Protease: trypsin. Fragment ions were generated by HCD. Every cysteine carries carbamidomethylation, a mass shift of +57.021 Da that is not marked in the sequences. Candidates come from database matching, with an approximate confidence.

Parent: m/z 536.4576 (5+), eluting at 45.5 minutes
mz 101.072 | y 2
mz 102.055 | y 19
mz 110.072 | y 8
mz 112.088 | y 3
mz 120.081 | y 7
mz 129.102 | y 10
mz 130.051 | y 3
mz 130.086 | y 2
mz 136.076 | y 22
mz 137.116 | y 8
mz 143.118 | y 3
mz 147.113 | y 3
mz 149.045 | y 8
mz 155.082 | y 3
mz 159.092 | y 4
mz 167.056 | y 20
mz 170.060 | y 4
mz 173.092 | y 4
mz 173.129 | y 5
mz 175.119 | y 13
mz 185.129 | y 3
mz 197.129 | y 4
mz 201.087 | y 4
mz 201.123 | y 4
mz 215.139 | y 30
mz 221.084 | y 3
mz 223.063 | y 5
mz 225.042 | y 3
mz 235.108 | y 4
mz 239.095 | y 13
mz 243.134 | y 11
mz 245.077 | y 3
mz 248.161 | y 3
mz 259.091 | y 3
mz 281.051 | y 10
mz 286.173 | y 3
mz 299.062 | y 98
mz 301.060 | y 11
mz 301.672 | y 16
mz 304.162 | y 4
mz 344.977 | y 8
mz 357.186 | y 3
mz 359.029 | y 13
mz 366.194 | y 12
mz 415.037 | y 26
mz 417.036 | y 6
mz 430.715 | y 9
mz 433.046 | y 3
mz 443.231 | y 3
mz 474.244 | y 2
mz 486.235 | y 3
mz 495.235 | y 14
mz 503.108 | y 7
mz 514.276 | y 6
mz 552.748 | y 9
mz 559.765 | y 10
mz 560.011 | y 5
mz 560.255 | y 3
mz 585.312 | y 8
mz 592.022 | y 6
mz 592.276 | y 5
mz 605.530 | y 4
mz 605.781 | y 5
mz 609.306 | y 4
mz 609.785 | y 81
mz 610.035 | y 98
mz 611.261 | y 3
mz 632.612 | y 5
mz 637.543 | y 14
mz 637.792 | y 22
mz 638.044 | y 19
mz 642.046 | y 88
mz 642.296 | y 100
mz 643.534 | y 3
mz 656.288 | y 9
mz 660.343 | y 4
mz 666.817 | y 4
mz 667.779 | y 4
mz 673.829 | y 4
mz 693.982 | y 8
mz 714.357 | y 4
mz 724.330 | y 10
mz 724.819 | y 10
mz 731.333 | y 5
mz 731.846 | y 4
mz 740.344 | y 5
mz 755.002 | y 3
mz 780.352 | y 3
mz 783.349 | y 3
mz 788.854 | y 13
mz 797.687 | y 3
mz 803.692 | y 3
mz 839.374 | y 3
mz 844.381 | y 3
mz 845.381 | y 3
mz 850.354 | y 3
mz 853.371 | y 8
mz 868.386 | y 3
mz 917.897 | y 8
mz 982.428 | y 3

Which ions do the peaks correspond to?
175.119 (y1); 304.162 (y2); 301.672 (y5²⁺); 366.194 (y6²⁺); 430.715 (y7²⁺); 495.235 (y8²⁺); 552.748 (y9²⁺); 667.779 (y11²⁺); 632.612 (y15³⁺); 656.288 (y16³⁺); 693.982 (y17³⁺); 243.134 (b2); 514.276 (y4-NH3); 585.312 (y5-NH3); 714.357 (y6-NH3); 357.186 (y6-H2O²⁺); 486.235 (y8-H2O²⁺); 215.139 (a2); 286.173 (a3); 101.072 (immonium Q); 102.055 (immonium E); 112.088 (immonium R-NH3); 136.076 (immonium Y)

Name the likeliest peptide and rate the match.
LEAERIAYQRNDDDEEEAARER
Estimated probability: 99%
Close rivals: nothing close

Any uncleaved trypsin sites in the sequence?
3, after R5, R10 and R20.

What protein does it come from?
Caldesmon (CALD1, Q05682), residues 20 to 41.